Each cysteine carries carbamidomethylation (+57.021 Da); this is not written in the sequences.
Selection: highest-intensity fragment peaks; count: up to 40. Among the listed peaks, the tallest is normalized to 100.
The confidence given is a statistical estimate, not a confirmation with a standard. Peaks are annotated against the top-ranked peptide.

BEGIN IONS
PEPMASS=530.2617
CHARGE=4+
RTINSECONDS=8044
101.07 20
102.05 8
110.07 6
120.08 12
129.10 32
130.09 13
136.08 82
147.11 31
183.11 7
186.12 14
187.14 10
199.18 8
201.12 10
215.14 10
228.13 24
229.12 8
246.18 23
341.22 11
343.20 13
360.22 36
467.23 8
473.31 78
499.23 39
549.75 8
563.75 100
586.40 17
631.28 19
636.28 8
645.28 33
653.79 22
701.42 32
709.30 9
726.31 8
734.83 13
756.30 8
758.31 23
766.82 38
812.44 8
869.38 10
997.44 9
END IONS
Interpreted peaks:
Imm-Q: 101.07
Imm-E: 102.05
Imm-H: 110.07
y1-H2O+: 129.10
y1-NH3+: 130.09
Imm-Y: 136.08
y1+: 147.11
int DL-CO: 201.12
int LN: 228.13
int DL: 229.12
y2+: 246.18
int LLN: 341.22
y3-NH3+: 343.20
y3+: 360.22
y4+: 473.31
b8++: 499.23
b9++: 563.75
y5+: 586.40
b10-H2O++: 636.28
b10++: 645.28
y6+: 701.42
b11++: 709.30
b6+: 756.30
b12-NH3++: 758.31
b12++: 766.82
y7-NH3+: 812.44
b7+: 869.38
b8+: 997.44
Proposed sequence: DEM(ox)ARHLQEYQDLLNVK
Estimated confidence: 99%
Competing matches: n/a
Modifications: oxidation on M3 | Theoretical neutral mass: 2117.0212 Da | Precursor mass error: -1.6 ppm | Cleavages seen: 11 of 16 | Protein match: Glial fibrillary acidic protein (GFAP, P14136) | Location: 340-356 | Organism: Homo sapiens

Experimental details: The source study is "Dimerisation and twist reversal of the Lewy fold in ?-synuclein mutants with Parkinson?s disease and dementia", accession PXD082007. Sample source (organism): Homo sapiens. Experimental condition: material: brain; extract: sarkosyl-insoluble fraction; method: label-free LC-MS/MS, Q Exactive Plus. Proteolysis was carried out with trypsin. Spectra were acquired by HCD fragmentation.